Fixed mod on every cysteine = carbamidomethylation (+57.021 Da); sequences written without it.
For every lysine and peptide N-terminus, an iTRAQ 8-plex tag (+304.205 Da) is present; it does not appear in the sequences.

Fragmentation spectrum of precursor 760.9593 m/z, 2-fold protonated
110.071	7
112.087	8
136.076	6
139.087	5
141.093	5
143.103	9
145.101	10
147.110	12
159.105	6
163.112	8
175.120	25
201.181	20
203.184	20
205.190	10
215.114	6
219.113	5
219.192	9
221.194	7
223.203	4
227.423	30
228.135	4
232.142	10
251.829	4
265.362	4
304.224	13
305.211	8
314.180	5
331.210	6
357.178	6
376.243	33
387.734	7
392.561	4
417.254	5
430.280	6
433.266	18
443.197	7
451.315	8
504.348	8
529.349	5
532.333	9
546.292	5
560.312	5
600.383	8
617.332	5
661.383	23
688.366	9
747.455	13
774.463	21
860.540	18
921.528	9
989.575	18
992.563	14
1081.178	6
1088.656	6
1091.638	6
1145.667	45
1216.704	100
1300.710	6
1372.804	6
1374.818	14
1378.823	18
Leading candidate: AGVEIFAVVVGR - 99%
Molecular formula: C63[13C]7H117N18[15N]O18
Mass error: +0.7 ppm
Matched intensity: 45%
Bonds covered: 11 of 11
Precursor neutral mass: 1519.904 Da
Residues whose order the peaks leave open: none
Fragment matches: 112.087 is imm. R-NH3, 175.120 is y1, 215.114 is y2-NH3, 219.113 is internal FA, 232.142 is y2, 305.211 is whole tag, 314.180 is y3-NH3, 331.210 is y3, 376.243 is b1, 430.280 is y4, 433.266 is b2, 504.348 is a3, 529.349 is y5, 532.333 is b3, 600.383 is y6, 661.383 is b4, 747.455 is y7, 774.463 is b5, 860.540 is y8, 921.528 is b6, 989.575 is y9, 992.563 is b7, 1088.656 is y10, 1091.638 is b8, 1145.667 is y11

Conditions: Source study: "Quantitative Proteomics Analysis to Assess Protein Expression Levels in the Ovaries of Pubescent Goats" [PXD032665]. The biological material was derived from Capra hircus. Sample conditions: strain: Anhui white goat; material: ovary; itraq mix: prepubertal and pubertal ovaries. The protein sample was treated with trypsin for digestion. The instrument in this experiment was Q Exactive HF.